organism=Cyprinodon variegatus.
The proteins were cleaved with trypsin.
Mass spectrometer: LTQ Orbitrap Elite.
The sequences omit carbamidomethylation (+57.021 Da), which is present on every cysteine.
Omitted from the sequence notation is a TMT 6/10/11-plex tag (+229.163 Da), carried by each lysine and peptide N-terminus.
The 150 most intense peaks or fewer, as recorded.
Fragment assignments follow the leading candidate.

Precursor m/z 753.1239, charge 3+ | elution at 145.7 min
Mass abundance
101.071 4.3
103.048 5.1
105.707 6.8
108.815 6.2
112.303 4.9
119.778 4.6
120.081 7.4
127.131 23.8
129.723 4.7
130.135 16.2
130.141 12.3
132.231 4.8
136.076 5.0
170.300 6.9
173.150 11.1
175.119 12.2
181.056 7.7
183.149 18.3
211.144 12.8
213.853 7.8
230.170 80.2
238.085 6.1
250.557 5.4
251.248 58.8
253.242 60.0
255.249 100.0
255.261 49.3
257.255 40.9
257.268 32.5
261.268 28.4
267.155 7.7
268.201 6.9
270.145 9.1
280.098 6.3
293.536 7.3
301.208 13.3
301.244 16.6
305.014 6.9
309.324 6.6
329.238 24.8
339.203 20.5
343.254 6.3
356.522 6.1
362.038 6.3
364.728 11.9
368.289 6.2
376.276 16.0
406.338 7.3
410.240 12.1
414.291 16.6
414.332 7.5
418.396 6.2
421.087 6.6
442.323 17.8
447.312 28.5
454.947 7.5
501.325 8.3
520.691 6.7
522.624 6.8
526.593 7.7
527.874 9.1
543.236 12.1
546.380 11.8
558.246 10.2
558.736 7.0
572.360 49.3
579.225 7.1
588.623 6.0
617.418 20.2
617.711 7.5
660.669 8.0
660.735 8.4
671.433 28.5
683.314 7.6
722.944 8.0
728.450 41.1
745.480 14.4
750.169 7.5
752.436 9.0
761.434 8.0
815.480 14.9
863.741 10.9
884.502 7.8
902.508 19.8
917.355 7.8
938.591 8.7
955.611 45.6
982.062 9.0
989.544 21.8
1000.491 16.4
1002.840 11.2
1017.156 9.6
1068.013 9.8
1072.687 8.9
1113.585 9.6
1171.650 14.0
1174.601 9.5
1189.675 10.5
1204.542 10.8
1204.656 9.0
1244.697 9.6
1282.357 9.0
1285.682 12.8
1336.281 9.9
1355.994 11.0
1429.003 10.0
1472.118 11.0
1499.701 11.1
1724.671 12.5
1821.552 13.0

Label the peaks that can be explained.
376.276 y1
447.312 y2
546.380 y3
617.418 y4
745.480 y5
955.611 y7
301.208 b1
414.291 b2
501.325 b3
572.360 b4
671.433 b5
728.450 b6
815.480 b7
902.508 b8
989.544 b9
1189.675 b11
364.728 y5-NH3++
938.591 y7-NH3
884.502 b8-H2O
1171.650 b11-H2O
339.203 PIQ internal
410.240 PIQA internal
101.071 imm Q
230.170 intact tag
127.131 reporter ion
130.135 reporter ion
130.141 reporter ion

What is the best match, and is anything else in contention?
1) AISAVGSSSLSIPIQAVAK (99%)

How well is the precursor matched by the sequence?
The calculated m/z is 753.1226, so the error is +1.8 ppm.

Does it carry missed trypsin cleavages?
It has none.

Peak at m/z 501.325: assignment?
m/z 501.325 corresponds to b3, i.e. the first 3 residues (AIS), charge 1+.